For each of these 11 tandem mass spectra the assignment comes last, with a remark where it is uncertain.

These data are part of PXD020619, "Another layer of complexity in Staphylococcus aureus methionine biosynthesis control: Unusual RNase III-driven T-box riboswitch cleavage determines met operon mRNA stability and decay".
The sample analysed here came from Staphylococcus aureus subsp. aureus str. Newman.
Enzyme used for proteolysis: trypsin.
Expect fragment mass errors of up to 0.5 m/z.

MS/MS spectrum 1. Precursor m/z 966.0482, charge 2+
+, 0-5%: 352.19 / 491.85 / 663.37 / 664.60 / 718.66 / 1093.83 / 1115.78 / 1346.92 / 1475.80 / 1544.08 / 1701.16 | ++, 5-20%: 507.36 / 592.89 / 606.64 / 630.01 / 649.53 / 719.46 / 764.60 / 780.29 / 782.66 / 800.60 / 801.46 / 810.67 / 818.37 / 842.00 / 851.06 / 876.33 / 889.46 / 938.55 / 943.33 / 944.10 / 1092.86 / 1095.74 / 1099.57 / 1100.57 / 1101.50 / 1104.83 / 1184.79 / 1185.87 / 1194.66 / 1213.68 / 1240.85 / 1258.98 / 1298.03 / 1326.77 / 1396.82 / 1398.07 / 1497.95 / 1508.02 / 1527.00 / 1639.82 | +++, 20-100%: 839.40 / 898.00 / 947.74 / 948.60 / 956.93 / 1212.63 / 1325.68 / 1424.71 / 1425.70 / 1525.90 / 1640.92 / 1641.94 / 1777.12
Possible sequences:
* MVAELER[Label:13C(6)15N(4)]PYILVTDK[Label:13C(6)15N(2)]K[Label:13C(6)15N(2)] 0.99
Intensity explained: 63%
Backbone bonds with an ion: 10 of 15
Residues whose order the peaks leave open: M1-V2, A3-E6, P8-Y9
Peak assignments: y(4)+ = 507.36, y(5)+ = 606.64, y(10)++ = 630.01, b(11)++ = 663.37, y(6)+ = 719.46, b(7)+ = 839.40, y(14)-H2O++ = 842.00, y(14)++ = 851.06, p-H2O++ = 956.93, y(9)+ = 1092.86, y(9)+ M+1 = 1093.83, b(9)+ = 1099.57, b(9)+ M+1 = 1100.57, b(10)-H2O+ = 1194.66, b(10)+ = 1212.63, b(10)+ M+1 = 1213.68, y(10)-H2O+ = 1240.85, y(10)+ = 1258.98, b(11)+ = 1325.68, b(11)+ M+1 = 1326.77, a(12)+ = 1396.82, b(12)+ = 1424.71, b(12)+ M+1 = 1425.70, a(13)+ = 1497.95, b(13)-H2O+ = 1508.02, b(13)+ = 1525.90, b(13)+ M+1 = 1527.00, b(14)+ = 1640.92, b(14)+ M+1 = 1641.94, y(14)+ = 1701.16, b(15)+ = 1777.12

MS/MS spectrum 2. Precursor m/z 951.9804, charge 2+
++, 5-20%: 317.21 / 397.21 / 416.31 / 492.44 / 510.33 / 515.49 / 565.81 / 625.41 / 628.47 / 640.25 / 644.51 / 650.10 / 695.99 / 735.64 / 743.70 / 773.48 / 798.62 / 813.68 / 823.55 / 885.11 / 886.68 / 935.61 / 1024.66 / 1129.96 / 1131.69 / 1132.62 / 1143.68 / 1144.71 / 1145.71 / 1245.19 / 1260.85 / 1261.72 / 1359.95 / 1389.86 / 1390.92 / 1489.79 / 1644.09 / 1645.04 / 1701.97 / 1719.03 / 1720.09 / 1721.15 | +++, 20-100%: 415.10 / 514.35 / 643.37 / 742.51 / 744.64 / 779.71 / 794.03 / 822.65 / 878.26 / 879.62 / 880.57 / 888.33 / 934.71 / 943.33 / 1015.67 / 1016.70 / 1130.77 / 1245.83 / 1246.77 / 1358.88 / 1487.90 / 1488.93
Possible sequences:
* MQGVEIDDK[Label:13C(6)15N(2)]HVEVMVR[Label:13C(6)15N(4)] 0.99
Intensity explained: 75%
Backbone bonds with an ion: 13 of 15
Residues whose order the peaks leave open: V13-V15
Peak assignments: b(3)+ = 317.21, y(3)-H2O+ = 397.21, y(4)+ = 514.35, y(4)+ M+1 = 515.49, y(9)++ = 565.81, y(5)-H2O+ = 625.41, b(6)-H2O+ = 640.25, y(5)+ = 643.37, y(5)+ M+1 = 644.51, y(12)-H2O++ = 735.64, y(6)+ = 742.51, y(6)+ M+1 = 743.70, y(12)++ = 744.64, b(7)+ = 773.48, y(13)++ = 794.03, y(14)-H2O++ = 813.68, y(14)++ = 822.65, y(7)+ = 879.62, y(7)+ M+1 = 880.57, y(15)++ = 886.68, b(8)+ = 888.33, p-H2O++ = 943.33, y(8)+ = 1015.67, y(8)+ M+1 = 1016.70, b(9)+ = 1024.66, y(9)+ = 1130.77, y(9)+ M+1 = 1131.69, b(10)-H2O+ = 1143.68, y(10)+ = 1245.83, y(10)+ M+1 = 1246.77, b(11)+ = 1260.85, b(11)+ M+1 = 1261.72, y(11)+ = 1358.88, y(11)+ M+1 = 1359.95, b(12)+ = 1389.86, b(12)+ M+1 = 1390.92, y(12)+ = 1487.90, y(14)+ = 1644.09, y(14)+ M+1 = 1645.04, b(15)-NH3+ = 1701.97, b(15)+ = 1719.03, b(15)+ M+1 = 1720.09

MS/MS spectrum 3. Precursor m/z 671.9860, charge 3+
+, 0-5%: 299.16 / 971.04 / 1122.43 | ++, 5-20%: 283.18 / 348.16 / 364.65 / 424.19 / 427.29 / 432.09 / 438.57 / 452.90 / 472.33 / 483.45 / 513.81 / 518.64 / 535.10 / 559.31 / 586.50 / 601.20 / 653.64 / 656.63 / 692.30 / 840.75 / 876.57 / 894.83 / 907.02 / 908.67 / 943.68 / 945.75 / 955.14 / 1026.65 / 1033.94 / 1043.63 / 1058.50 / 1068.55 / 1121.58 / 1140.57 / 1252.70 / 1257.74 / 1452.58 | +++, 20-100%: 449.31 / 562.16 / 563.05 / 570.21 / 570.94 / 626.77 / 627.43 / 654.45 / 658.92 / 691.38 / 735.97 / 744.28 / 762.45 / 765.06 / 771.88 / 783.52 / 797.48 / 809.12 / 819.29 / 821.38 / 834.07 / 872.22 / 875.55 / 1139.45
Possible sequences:
* FYIGDDENNALAEITYR[Label:13C(6)15N(4)] 0.99
Intensity explained: 44%
Backbone bonds with an ion: 8 of 16
Residues whose order the peaks leave open: F1-I3, G4-N9, Y16-R17
Peak assignments: a(2)+ = 283.18, y(2)+ = 348.16, b(3)+ = 424.19, y(7)++ = 438.57, y(3)+ = 449.31, b(9)++ = 535.10, y(4)+ = 562.16, b(10)++ = 570.21, b(11)++ = 626.77, y(5)+ = 691.38, y(5)+ M+1 = 692.30, y(6)+ = 762.45, b(14)++ = 783.52, b(15)++ = 834.07, y(7)+ = 875.55, y(7)+ M+1 = 876.57, b(9)+ = 1068.55, b(10)-H2O+ = 1121.58, b(10)+ = 1139.45, b(10)+ M+1 = 1140.57, b(11)+ = 1252.70, b(13)+ = 1452.58

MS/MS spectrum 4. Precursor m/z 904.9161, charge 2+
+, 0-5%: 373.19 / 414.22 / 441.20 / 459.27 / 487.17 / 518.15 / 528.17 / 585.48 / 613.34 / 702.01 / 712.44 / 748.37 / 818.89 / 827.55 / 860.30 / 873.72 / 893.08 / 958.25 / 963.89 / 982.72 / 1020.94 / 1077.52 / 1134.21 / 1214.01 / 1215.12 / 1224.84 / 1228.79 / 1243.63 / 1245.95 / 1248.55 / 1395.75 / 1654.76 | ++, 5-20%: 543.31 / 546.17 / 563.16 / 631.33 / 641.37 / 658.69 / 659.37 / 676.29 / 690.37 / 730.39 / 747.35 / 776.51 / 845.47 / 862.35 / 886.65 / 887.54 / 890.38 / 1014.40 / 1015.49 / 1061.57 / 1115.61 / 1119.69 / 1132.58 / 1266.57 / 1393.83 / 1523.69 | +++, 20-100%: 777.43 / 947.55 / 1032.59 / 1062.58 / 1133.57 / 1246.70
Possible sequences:
* GDENFIADGLSFEQMK[Label:13C(6)15N(2)] 0.99
Intensity explained: 74%
Backbone bonds with an ion: 13 of 15
Residues whose order the peaks leave open: G1-D2, E3-N4
Peak assignments: y(3)+ = 414.22, y(4)+ = 543.31, b(5)-NH3+ = 546.17, b(5)+ = 563.16, b(6)-NH3+ = 659.37, b(6)+ = 676.29, y(5)+ = 690.37, b(7)-NH3+ = 730.39, b(7)+ = 747.35, b(7)+ M+1 = 748.37, y(6)+ = 777.43, y(14)++ = 818.89, b(8)-NH3+ = 845.47, b(8)+ = 862.35, y(7)+ = 890.38, y(8)+ = 947.55, b(10)-H2O+ = 1014.40, b(10)-NH3+ = 1015.49, b(10)+ = 1032.59, y(9)+ = 1062.58, y(10)-H2O+ = 1115.61, b(11)+ = 1119.69, y(10)+ = 1133.57, y(11)-H2O+ = 1228.79, y(11)+ = 1246.70, b(12)-H2O+ = 1248.55, b(12)+ = 1266.57, y(12)+ = 1393.83, b(13)+ = 1395.75, b(14)+ = 1523.69, b(15)+ = 1654.76

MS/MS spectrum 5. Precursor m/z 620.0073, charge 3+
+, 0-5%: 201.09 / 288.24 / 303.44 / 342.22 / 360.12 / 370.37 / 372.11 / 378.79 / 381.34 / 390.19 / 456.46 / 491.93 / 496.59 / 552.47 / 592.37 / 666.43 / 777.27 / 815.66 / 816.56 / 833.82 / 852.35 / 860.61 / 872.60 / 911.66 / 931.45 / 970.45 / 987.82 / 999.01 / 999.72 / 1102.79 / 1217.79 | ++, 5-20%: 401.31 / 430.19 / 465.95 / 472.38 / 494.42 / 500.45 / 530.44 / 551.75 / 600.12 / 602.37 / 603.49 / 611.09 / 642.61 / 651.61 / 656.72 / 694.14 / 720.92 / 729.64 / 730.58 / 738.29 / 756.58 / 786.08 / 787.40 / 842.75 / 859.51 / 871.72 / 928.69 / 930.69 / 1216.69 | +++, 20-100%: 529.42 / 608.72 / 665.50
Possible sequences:
* [Delta:H(2)C(2)]-KLLDYAEAGDNIGALLR 0.85
Intensity explained: 74%
Backbone bonds with an ion: 11 of 16
Residues whose order the peaks leave open: K1-L3, D4-E7
Peak assignments: y(2)+ = 288.24, b(3)+ = 381.34, y(3)+ = 401.31, b(8)++ = 465.95, y(4)+ = 472.38, b(9)++ = 494.42, y(10)++ = 500.45, y(5)+ = 529.42, y(5)+ M+1 = 530.44, b(11)++ = 608.72, y(6)+ = 642.61, b(12)-H2O++ or b(12)-NH3++ = 656.72, b(12)++ = 665.50, b(13)++ = 694.14, b(14)++ = 729.64, y(7)+ = 756.58, b(15)++ = 786.08, b(16)++ = 842.75, b(7)+ = 859.51, b(7)+ M+1 = 860.61, y(8)+ = 871.72, y(8)+ M+1 = 872.60, y(9)+ = 928.69, b(8)+ = 930.69, y(10)+ = 999.72, b(11)+ = 1216.69, b(11)+ M+1 = 1217.79

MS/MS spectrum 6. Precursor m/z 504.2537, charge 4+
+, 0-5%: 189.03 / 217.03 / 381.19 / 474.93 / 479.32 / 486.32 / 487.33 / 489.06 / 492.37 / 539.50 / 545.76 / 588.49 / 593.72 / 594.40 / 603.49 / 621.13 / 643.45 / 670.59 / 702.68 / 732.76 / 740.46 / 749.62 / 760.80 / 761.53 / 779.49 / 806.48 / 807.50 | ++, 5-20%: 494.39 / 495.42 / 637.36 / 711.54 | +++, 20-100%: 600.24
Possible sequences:
* SEYHEQYLK[Carbamidomethyl]DAVLSFK 0.35
* SEYH[Carbamidomethyl]EQYLKDAVLSFK 0.15
* [Carbamidomethyl]-SEYHEQYLKDAVLSFK 0.10
* SEYHE[Carbamidomethyl]QYLKDAVLSFK 0.05
Peak assignments for the first candidate: b(2)+ = 217.03, y(3)+ = 381.19, y(4)+ = 494.39, y(14)+++ = 600.24, y(10)++ = 621.13, b(11)++ = 711.54, y(12)++ = 749.62, b(12)++ = 760.80

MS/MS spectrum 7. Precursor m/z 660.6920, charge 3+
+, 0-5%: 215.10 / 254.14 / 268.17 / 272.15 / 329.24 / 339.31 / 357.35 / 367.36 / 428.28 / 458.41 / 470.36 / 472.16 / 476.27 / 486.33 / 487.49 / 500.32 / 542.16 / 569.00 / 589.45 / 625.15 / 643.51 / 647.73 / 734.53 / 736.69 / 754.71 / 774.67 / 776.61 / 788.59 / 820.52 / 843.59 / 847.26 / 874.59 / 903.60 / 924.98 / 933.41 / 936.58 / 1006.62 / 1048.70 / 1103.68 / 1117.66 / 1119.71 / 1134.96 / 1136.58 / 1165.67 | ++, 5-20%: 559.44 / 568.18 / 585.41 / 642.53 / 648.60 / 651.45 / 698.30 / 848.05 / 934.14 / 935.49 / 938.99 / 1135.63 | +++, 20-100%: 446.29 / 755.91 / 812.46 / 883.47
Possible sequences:
* ITAALDGDQFEITNVTK[Label:13C(6)15N(2)]K[Label:13C(6)15N(2)] 0.90
Intensity explained: 54%
Backbone bonds with an ion: 7 of 17
Residues whose order the peaks leave open: D8-K18
Peak assignments: b(4)-H2O+ = 339.31, b(6)+ = 585.41, y(16)+++ = 589.45, b(7)+ = 642.53, b(7)+ M+1 = 643.51, y(12)++ = 698.30, y(13)++ = 755.91, y(14)++ = 812.46, y(15)++ = 848.05, y(16)-H2O++ = 874.59, y(16)++ = 883.47, y(17)++ = 934.14

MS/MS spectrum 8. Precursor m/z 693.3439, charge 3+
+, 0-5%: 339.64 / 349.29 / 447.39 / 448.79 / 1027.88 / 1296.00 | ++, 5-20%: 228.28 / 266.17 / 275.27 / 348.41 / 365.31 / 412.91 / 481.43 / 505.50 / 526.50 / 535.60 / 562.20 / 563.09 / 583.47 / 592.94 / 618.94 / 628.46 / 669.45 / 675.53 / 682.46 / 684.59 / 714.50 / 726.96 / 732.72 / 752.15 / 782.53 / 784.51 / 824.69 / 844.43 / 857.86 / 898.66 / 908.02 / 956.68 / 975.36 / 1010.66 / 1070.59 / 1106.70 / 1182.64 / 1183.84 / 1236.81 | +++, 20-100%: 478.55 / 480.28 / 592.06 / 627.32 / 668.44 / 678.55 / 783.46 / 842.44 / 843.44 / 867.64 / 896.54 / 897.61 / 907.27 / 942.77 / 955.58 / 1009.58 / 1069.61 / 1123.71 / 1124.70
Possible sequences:
* H[Carbamidomethyl]AVDFSQINILDYDDKK 0.45
* [Carbamidomethyl]-HAVDFSQINILDYDDKK 0.45
Peak assignments for the first candidate: b(2)+ = 266.17, y(2)+ = 275.27, b(3)+ = 365.31, y(7)++ = 448.79, b(8)++ = 478.55, b(4)+ = 480.28, b(4)+ M+1 = 481.43, y(8)++ or y(4)+ = 505.50, b(9)-H2O++ = 526.50, b(9)++ = 535.60, y(9)++ = 562.20, b(10)++ = 592.06, y(10)++ = 618.94, b(5)+ = 627.32, b(5)+ M+1 = 628.46, y(5)+ = 668.44, y(5)+ M+1 = 669.45, b(6)+ = 714.50, y(6)+ = 783.46, y(6)+ M+1 = 784.51, b(7)+ = 842.44, b(7)+ M+1 = 843.44, y(14)++ = 857.86, y(7)+ = 896.54, y(7)+ M+1 = 897.61, y(15)++ = 907.27, y(16)++ = 942.77, b(8)+ = 955.58, b(8)+ M+1 = 956.68, y(8)+ = 1009.58, y(8)+ M+1 = 1010.66, b(9)+ = 1069.61, b(9)+ M+1 = 1070.59, y(9)-NH3+ = 1106.70, y(9)+ = 1123.71, y(9)+ M+1 = 1124.70, b(10)+ = 1182.64, b(10)+ M+1 = 1183.84, y(10)+ = 1236.81

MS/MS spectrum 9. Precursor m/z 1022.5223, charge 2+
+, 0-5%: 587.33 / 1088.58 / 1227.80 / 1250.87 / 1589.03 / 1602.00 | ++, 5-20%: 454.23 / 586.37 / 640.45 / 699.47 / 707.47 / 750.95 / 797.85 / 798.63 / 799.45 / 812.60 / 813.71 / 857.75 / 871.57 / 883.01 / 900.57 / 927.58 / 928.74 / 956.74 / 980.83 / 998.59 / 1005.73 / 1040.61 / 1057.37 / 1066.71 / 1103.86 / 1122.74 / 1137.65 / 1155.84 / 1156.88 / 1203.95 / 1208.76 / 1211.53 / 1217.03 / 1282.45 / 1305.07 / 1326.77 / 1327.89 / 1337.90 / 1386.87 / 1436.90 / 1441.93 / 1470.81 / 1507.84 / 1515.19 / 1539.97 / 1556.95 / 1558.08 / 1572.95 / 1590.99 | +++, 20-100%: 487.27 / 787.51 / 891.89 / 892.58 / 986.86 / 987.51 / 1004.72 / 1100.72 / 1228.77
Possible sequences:
* ISELC[Carbamidomethyl]NVQISIFSVGPDR[Label:13C(6)15N(4)] 0.99
Intensity explained: 41%
Backbone bonds with an ion: 10 of 17
Residues whose order the peaks leave open: I1-L4, S13-V14, G15-R18
Peak assignments: y(4)+ = 454.23, b(5)-NH3+ = 586.37, b(5)-NH3+ M+1 = 587.33, y(6)+ = 640.45, b(6)-H2O+ = 699.47, y(7)+ = 787.51, y(8)+ = 900.57, b(8)-NH3+ = 927.58, b(8)-NH3+ M+1 = 928.74, y(9)+ = 987.51, b(9)-NH3+ = 1040.61, y(10)+ = 1100.72, y(11)+ = 1228.77, y(12)+ = 1327.89, b(12)-H2O+ = 1386.87, y(13)+ = 1441.93, b(14)-H2O+ = 1572.95, b(14)+ = 1590.99, y(14)+ = 1602.00

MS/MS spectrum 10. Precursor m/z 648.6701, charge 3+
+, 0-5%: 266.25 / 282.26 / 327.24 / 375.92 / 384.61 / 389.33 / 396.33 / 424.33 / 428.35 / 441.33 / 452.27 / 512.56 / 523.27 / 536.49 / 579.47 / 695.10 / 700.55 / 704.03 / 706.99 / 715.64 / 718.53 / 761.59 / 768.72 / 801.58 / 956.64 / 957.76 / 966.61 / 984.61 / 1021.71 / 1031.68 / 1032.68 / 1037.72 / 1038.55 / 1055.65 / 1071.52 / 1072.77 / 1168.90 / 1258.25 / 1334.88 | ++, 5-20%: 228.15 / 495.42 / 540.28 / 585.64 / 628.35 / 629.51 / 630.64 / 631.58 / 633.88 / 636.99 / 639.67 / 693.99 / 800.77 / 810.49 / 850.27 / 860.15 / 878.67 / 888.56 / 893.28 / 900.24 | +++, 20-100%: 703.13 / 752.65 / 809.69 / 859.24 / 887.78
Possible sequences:
* [Carbamidomethyl]-LGVNVFSVSTDTHFVHK 0.75
Peak assignments: b(2)+ = 228.15, b(3)+ = 327.24, b(4)-NH3+ = 424.33, b(4)+ = 441.33, b(5)-NH3+ = 523.27, y(9)++ = 536.49, b(5)+ = 540.28, b(12)++ = 639.67, y(12)-H2O++ = 693.99, y(12)++ = 703.13, y(13)++ = 752.65, y(14)-H2O++ or y(14)-NH3++ = 800.77, y(14)++ = 809.69, y(15)-H2O++ or y(15)-NH3++ = 850.27, y(15)++ = 859.24, y(16)-H2O++ = 878.67, y(16)++ = 887.78, y(9)+ = 1071.52

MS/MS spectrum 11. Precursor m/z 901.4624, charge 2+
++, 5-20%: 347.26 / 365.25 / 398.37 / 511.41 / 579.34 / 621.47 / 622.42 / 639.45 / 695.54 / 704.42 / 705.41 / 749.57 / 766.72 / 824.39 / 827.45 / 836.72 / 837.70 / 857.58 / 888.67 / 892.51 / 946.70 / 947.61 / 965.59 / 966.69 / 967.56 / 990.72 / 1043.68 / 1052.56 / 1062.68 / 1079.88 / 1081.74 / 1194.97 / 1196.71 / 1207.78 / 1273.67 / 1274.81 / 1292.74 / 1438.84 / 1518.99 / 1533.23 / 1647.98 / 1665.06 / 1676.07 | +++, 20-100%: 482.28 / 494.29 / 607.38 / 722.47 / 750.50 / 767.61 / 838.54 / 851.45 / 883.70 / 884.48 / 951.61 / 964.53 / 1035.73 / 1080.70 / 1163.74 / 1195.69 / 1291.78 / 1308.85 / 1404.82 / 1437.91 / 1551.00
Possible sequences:
* HNLEIDELAQQLNEK[Label:13C(6)15N(2)] 0.99
Intensity explained: 77%
Backbone bonds with an ion: 14 of 14
Residues whose order the peaks leave open: none
Peak assignments: b(3)-H2O+ = 347.26, b(3)+ = 365.25, y(3)+ = 398.37, b(4)+ = 494.29, y(4)+ = 511.41, a(5)+ = 579.34, b(5)+ = 607.38, y(5)-H2O+ = 621.47, y(5)-NH3+ = 622.42, y(5)+ = 639.45, b(6)-H2O+ = 704.42, b(6)-NH3+ = 705.41, b(6)+ = 722.47, y(6)-H2O+ = 749.57, y(6)-NH3+ = 750.50, y(6)+ = 767.61, y(7)+ = 838.54, b(7)+ = 851.45, p-H2O++ = 892.51, b(8)-H2O+ = 946.70, b(8)-NH3+ = 947.61, y(8)+ = 951.61, b(8)+ = 964.53, b(8)+ M+1 = 965.59, b(9)+ = 1035.73, y(9)-H2O+ = 1062.68, y(9)+ = 1080.70, y(9)+ M+1 = 1081.74, b(10)+ = 1163.74, y(10)+ = 1195.69, y(10)+ M+1 = 1196.71, b(11)-H2O+ = 1273.67, b(11)-NH3+ = 1274.81, b(11)+ = 1291.78, b(11)+ M+1 = 1292.74, y(11)+ = 1308.85, b(12)+ = 1404.82, y(12)+ = 1437.91, y(12)+ M+1 = 1438.84, b(13)+ = 1518.99, y(13)+ = 1551.00, b(14)+ = 1647.98, y(14)+ = 1665.06